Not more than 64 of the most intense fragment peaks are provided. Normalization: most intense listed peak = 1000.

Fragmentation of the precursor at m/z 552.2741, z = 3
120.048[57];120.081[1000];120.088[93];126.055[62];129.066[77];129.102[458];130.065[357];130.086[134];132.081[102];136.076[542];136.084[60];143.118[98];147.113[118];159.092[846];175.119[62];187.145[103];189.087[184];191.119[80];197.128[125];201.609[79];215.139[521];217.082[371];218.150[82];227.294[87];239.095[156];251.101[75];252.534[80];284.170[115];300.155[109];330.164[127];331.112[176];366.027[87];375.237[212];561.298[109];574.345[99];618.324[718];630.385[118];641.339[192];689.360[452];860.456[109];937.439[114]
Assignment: SELYSSLWAGADSLR
Probability: 99%
PTMs: none; Calculated mass: 1653.7999 Da; Mass error: +0.4 ppm; Cleavages seen: 7 of 14; Precursor neutral mass: 1653.800 Da; Order not fixed by the main ion series: S1-E2, Y4-W8, A11-D12, S13-L14
Fragment ions:
120.048[57] [n/a];120.081[1000] [n/a];120.088[93] [n/a];126.055[62] [n/a];129.066[77] [int. AG];129.102[458] [n/a];130.065[357] [n/a];130.086[134] [n/a];132.081[102] [n/a];136.076[542] [Imm-Y];136.084[60] [n/a];143.118[98] [n/a];147.113[118] [n/a];159.092[846] [Imm-W];175.119[62] [y1];187.145[103] [n/a];189.087[184] [a2];191.119[80] [n/a];197.128[125] [n/a];201.609[79] [n/a];215.139[521] [n/a];217.082[371] [b2];218.150[82] [n/a];227.294[87] [n/a];239.095[156] [n/a];251.101[75] [int. YS];252.534[80] [n/a];284.170[115] [n/a];300.155[109] [n/a];330.164[127] [b3];331.112[176] [n/a];366.027[87] [n/a];375.237[212] [y3];561.298[109] [y5];574.345[99] [n/a];618.324[718] [y6];630.385[118] [n/a];641.339[192] [n/a];689.360[452] [y7];860.456[109] [n/a];937.439[114] [n/a]

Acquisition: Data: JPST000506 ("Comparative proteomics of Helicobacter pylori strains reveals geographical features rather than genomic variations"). Recorded for this sample: organism: Helicobacter pylori. The proteins had been digested by trypsin.